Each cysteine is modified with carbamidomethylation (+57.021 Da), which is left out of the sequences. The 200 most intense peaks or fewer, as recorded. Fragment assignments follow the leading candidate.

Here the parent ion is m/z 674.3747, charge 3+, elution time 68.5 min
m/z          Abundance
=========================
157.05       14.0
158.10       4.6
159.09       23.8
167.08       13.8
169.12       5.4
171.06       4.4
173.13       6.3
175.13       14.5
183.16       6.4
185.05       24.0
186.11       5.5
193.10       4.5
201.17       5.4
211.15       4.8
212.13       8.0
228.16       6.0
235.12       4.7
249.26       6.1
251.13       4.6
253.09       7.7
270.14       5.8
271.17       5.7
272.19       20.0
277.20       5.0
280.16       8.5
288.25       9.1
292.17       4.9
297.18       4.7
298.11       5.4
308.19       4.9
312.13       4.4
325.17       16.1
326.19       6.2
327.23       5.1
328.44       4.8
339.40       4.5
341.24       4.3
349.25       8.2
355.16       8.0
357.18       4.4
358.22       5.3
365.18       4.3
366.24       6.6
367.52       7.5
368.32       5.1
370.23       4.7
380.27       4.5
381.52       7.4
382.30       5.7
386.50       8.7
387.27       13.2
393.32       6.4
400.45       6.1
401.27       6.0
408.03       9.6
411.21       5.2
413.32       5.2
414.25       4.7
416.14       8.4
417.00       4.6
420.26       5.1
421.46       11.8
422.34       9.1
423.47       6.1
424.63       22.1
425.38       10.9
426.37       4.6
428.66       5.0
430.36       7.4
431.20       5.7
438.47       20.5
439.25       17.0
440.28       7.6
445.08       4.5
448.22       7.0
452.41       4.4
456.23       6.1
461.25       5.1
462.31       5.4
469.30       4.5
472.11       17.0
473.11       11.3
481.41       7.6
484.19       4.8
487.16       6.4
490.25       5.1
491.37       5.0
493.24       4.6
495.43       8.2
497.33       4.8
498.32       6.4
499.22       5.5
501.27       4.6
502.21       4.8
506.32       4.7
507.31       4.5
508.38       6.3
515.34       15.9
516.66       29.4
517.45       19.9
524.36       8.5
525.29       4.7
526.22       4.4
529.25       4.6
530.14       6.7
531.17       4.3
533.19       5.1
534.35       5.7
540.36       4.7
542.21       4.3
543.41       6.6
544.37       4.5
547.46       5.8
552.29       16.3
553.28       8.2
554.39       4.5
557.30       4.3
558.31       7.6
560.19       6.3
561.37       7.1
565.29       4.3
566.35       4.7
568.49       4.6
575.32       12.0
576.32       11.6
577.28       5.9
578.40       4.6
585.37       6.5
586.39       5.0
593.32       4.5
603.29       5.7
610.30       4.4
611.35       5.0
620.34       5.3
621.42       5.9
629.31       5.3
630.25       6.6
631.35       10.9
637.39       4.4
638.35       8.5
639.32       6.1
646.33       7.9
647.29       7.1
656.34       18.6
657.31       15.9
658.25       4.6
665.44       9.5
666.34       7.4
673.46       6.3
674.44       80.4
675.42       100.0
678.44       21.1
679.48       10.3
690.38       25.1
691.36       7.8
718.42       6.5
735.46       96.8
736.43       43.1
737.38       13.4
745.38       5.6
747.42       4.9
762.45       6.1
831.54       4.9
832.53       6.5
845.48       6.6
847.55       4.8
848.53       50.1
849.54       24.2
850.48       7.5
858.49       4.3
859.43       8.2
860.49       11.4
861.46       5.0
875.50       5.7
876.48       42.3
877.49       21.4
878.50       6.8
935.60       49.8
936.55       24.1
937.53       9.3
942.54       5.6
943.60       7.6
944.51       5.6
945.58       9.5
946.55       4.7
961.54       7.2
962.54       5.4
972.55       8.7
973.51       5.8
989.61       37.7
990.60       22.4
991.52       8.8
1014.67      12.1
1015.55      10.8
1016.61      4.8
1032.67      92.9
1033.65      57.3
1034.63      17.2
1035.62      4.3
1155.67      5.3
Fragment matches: 175.13 y1 +R, 288.25 y2 +L, 387.27 y3 +V, 515.34 y4 +Q, 678.44 y5 +Y, 735.46 y6 +G, 848.53 y7 +I, 935.60 y8 +S, 1032.67 y9 +P, 516.66 y9^2+, 212.13 b2 +NP, 325.17 b3 +L, 575.32 b5 +IH, 690.38 b6 +D, 876.48 b7 +W, 989.61 b8 +L, 495.43 b8^2+, 859.43 b7-17, 159.09 imm. W, 679.48 y5 13C, 691.36 b6 13C, 736.43 y6 13C, 849.54 y7 13C, 877.49 b7 13C, 936.55 y8 13C, 990.60 b8 13C, 1033.65 y9 13C
Leading candidate: NPLIHDWLPSIGYQVLR - firm, 99%
Modified residues: none | Elemental formula: C95H145N25O24 | Calculated monoisotopic mass: 2020.0894 Da | Protein's organism: Trypanosoma brucei | Residues the ladder does not order: N1-P2, I4-H5

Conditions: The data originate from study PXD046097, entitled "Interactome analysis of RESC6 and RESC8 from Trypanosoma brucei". Sample: Trypanosoma brucei. Conditions of this sample: strain: procyclic form 29-13; material: mitochondrial extract; extract: streptavidin pulldown of biotinylated proteins; genotype: RESC6-TurboID, RESC14 RNAi. The proteins underwent trypsin digestion. Recorded with HCD fragmentation (instrument: Orbitrap Fusion Lumos). Fragment masses are of low resolution, good to about 0.5 m/z.